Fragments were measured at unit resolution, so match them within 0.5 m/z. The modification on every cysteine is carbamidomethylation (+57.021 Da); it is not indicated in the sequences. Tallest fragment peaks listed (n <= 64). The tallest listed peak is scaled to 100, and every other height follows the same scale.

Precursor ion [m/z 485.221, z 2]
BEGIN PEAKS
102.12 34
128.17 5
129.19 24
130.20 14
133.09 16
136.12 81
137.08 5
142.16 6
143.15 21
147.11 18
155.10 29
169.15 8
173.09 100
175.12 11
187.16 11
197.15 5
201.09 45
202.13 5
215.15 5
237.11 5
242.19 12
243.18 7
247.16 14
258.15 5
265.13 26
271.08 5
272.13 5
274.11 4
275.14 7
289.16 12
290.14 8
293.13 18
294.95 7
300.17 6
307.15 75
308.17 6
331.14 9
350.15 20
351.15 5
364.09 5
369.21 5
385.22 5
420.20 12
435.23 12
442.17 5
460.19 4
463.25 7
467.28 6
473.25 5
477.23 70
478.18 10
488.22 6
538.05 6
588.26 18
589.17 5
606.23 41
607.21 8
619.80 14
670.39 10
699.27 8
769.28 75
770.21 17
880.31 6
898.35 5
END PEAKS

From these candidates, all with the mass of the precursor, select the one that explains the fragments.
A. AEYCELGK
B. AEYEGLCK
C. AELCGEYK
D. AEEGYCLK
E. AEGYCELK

The answer is B, AEYEGLCK.

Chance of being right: 99%
Matched peaks:
mz,ion
136.12,Y immonium
147.11,y1
173.09,a2
201.09,b2
289.16,y2-H2O
307.15,y2
364.09,b3
385.22,y6 2+
420.20,y3
460.19,y4-NH3
477.23,y4
478.18,y4 isotope
588.26,y5-H2O
606.23,y5
607.21,y5 isotope
769.28,y6
770.21,y6 isotope
880.31,y7-H2O
898.35,y7